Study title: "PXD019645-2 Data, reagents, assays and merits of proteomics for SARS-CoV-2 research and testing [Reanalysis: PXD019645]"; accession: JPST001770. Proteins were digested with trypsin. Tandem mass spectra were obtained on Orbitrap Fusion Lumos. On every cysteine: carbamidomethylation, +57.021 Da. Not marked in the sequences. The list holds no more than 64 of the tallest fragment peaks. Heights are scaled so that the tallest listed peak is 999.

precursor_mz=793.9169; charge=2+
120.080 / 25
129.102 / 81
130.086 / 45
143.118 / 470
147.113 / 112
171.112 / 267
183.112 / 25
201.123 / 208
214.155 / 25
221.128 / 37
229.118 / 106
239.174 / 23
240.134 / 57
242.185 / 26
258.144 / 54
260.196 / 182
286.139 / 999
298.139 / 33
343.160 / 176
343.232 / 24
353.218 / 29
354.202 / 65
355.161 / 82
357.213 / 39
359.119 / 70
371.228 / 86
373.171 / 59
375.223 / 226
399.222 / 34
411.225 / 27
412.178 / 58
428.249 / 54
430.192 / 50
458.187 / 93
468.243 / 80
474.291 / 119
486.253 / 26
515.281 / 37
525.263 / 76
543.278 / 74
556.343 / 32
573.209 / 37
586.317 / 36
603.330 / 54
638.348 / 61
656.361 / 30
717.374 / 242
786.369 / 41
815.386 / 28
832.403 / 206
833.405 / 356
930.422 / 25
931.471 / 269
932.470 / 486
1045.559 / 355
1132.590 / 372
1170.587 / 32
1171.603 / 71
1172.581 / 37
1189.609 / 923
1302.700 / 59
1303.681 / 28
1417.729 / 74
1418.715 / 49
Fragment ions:
y(1)+ +K 147.113
y(2)+ +L 260.196
y(3)+ +D 375.223
y(4)+ +V 474.291
y(5)+ +E 603.330
y(6)+ +N 717.374
y(7)+ +D 832.403
y(8)+ +V 931.471
b(2)+ +GI 171.112
b(3)+ +D 286.139
b(4)+ +L 399.222
b(6)+ +GS 543.278
b(7)+ +L 656.361
y(1)-H2O+ 129.102
y(1)-NH3+ 130.086
y(2)-H2O+ 242.185
y(3)-H2O+ 357.213
b(6)-H2O+ 525.263
b(7)-H2O+ 638.348
a(2)+ 143.118
a(3)+ 258.144
a(4)+ 371.228
a(6)+ 515.281
int(SL-H2O) 183.112
int(SL) 201.123
int(ID) 229.118
int(NEV) 343.160
int(DNE) 359.119
int(DLGS) 373.171
int(VDNE) 458.187
Putative peptide: GIDLGSLVDNEVDLK
Confidence: firm, 98%
Alternative assignments: nothing close
PTMs: none; Chemical formula: C68H115N17O26; Mass error: -0.4 ppm; Bonds covered: 12 of 14; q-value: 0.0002; Order not shown by the fragments: G1-I2, G5-S6